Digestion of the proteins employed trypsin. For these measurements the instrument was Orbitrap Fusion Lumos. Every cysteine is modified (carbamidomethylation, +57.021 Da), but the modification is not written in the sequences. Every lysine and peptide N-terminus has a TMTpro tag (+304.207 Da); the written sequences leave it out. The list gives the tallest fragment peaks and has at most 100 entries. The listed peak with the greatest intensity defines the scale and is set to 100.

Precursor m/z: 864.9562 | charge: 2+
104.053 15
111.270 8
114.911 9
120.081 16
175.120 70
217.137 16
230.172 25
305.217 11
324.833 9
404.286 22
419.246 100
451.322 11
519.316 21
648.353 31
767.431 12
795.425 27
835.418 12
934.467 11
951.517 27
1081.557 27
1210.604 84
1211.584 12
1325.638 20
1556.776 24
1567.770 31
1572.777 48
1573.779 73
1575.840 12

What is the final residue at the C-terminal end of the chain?
Arginine, R.

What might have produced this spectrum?
* VDEFVGMLDMIR, 99%

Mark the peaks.
419.246,y3
1210.604,y10
175.120,y1
648.353,b3
951.517,b6
795.425,b4
1081.557,y9
404.286,b1
519.316,b2
1325.638,y11
120.081,F immonium
104.053,M immonium
835.418,y7
767.431,a4
305.217,tag ion

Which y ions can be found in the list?
y1, y3, y7, y9, y10 and y11.

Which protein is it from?
Biogenesis of lysosome-related organelles complex 1 subunit 4 (Bloc1s4, Q8VED2), residues 95 to 106.